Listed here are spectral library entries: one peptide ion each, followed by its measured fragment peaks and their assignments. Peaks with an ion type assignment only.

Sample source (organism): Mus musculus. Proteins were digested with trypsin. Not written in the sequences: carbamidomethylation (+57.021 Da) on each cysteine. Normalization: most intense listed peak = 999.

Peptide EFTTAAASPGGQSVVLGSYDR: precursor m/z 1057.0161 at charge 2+
```
  378.167=114 (b(3))
  453.208=211 (y(3))
  532.232=344 (b(5)-H2O)
  597.260=54 (y(5))
  603.271=191 (b(6)-H2O)
  621.285=428 (b(6))
  667.839=198 (y(13) 2+)
  674.314=230 (b(7)-H2O)
  692.321=999 (b(7))
  710.345=524 (y(6))
  761.343=665 (b(8)-H2O)
  779.354=478 (b(8))
  809.413=581 (y(7))
  876.409=96 (b(9))
  933.424=145 (b(10))
  1048.006=344 (precursor-H2O 2+)
  1180.588=94 (y(11))
  1304.621=85 (b(14))
  1421.685=190 (y(14))
```
Probability: 99%

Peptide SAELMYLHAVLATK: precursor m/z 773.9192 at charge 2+
```
  383.192=58 (b(4)-H2O)
  485.249=60 (int. YLHA)
  508.292=51 (y(9) 2+)
  514.236=56 (b(5)-H2O)
  531.351=32 (y(5))
  602.380=180 (y(6))
  694.884=65 (y(12) 2+)
  695.312=47 (b(6))
  739.439=278 (y(7))
  765.410=77 (precursor-NH3 2+)
  790.389=13 (b(7)-H2O)
  852.526=86 (y(8))
  997.582=47 (y(9)-H2O)
  1015.595=126 (y(9))
  1016.499=34 (b(9))
  1115.555=51 (b(10))
  1146.611=49 (y(10))
  1546.823=999 (precursor)
```
Probability: 99%